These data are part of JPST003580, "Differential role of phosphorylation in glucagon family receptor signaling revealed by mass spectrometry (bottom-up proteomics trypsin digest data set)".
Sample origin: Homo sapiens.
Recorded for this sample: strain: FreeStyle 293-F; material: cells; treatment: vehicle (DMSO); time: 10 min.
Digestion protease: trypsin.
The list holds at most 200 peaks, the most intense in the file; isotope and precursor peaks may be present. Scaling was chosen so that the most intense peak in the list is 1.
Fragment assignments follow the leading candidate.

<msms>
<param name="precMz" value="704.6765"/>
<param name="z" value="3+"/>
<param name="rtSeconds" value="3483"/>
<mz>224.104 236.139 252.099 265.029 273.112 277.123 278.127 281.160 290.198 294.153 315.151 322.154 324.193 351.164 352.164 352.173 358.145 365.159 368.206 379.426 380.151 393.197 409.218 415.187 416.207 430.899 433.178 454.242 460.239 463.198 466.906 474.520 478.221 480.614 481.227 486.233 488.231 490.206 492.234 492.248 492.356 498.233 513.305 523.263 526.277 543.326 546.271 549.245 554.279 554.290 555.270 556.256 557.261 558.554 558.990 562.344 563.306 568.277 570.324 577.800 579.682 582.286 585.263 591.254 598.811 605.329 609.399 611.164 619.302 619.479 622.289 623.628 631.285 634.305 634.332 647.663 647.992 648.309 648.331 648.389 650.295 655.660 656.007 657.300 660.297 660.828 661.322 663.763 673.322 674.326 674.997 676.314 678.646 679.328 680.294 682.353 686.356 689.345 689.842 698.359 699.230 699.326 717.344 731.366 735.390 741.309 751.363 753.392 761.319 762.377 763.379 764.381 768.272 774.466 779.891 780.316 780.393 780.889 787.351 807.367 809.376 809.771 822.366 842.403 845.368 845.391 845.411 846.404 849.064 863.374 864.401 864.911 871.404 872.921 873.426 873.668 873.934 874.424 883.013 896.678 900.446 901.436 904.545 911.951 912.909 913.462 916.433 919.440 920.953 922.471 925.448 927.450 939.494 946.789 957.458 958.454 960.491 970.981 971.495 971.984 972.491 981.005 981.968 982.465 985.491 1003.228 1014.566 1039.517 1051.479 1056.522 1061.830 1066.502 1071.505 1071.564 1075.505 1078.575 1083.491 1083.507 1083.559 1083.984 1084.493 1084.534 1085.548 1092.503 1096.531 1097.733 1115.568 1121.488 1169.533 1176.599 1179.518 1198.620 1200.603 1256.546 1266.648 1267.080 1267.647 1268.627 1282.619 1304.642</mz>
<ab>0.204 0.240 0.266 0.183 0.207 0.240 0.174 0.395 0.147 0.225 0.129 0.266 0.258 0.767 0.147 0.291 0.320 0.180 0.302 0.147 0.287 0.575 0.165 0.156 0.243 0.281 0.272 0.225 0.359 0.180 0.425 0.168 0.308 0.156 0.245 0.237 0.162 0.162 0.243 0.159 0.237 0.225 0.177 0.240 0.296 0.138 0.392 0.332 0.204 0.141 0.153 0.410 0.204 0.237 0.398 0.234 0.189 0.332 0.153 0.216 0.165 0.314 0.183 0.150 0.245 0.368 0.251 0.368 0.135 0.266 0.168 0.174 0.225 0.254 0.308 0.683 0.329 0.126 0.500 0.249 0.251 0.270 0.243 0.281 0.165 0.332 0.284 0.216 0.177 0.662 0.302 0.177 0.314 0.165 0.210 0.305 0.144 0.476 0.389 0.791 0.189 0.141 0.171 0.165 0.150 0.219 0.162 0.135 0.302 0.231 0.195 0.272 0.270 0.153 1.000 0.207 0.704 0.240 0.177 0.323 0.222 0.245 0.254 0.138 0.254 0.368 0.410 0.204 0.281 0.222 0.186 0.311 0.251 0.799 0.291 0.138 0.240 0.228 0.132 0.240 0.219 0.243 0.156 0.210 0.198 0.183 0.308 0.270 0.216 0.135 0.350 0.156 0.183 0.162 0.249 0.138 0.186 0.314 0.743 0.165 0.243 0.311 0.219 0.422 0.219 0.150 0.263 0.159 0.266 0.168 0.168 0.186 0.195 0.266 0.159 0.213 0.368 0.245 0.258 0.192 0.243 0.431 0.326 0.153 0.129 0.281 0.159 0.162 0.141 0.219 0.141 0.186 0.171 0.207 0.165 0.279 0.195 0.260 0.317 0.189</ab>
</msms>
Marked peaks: 779.891: y13++; 872.921: y14++; 698.359: y12++; 351.164: b3-NH3; 780.393: y13++ M+1; 674.326: internal-PVWYQ; 689.345: y12-H2O++; 982.465: y8; 845.411: y7; 546.271: internal-PVWY; 689.842: y12-H2O++ M+1; 845.391: b6; 549.245: internal-WYQA; 582.286: y14+++; 970.981: y16++; 634.332: y11++; 916.433: b7; 526.277: a4; 873.426: y14++ M+1; 657.300: y5-H2O; 252.099: b2-NH3; 634.305: b10++; 598.811: y10++; 1083.507: y9; 780.889: y13++ M+2; 873.934: y14++ M+2; 554.279: b4; 1267.647: y11; 864.401: y14-NH3++; 1066.502: y9-NH3; 913.462: y15-H2O++; 717.344: b5; 1056.522: parent++; 409.218: internal-LTHG; 415.187: y3-NH3; 352.164: b3-NH3 M+1; 699.326: b5-H2O; 922.471: y15++
Likeliest peptide: (cam)-NPVWYQALTHGLNEEQR
Match confidence: 0.70